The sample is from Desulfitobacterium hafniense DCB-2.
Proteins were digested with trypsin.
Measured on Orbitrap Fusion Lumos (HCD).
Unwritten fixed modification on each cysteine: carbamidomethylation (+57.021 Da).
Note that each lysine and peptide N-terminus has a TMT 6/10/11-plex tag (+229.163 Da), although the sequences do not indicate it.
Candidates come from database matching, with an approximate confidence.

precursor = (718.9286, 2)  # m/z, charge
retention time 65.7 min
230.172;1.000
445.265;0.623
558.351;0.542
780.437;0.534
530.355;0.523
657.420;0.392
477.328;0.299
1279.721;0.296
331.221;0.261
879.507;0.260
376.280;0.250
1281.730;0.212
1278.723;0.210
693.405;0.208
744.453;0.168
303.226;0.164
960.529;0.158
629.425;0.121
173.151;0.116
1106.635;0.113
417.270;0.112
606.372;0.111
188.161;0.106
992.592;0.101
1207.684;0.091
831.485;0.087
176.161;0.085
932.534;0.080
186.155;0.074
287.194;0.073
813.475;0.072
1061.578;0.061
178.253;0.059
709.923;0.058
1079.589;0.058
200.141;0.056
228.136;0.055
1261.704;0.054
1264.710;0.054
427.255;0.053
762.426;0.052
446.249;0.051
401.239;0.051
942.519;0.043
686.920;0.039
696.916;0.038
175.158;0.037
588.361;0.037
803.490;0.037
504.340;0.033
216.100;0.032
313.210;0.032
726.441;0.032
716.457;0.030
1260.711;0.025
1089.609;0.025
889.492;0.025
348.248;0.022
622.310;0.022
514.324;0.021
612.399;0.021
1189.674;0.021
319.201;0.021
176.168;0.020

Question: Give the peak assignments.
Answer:
- 230.172: whole tag
- 445.265: b2
- 558.351: b3
- 530.355: a3
- 477.328: y2
- 331.221: b1
- 879.507: y6
- 376.280: y1
- 303.226: a1
- 960.529: b7
- 1106.635: y8
- 417.270: a2
- 992.592: y7
- 932.534: a7
- 1061.578: b8
- 709.923: precursor-H2O++
- 200.141: internal-NL-CO
- 228.136: internal-NL
- 427.255: b2-H2O
- 942.519: b7-H2O
- 1089.609: y8-NH3

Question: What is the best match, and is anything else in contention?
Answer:
1. TNLDSISTK - 95%

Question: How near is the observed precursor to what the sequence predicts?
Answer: The calculated m/z is 718.9217, so the error is +9.6 ppm.

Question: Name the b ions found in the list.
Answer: b1, b2, b3, b7 and b8.

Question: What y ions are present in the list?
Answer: y1, y2, y6, y7 and y8.

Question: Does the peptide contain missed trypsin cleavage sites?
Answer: Zero missed sites.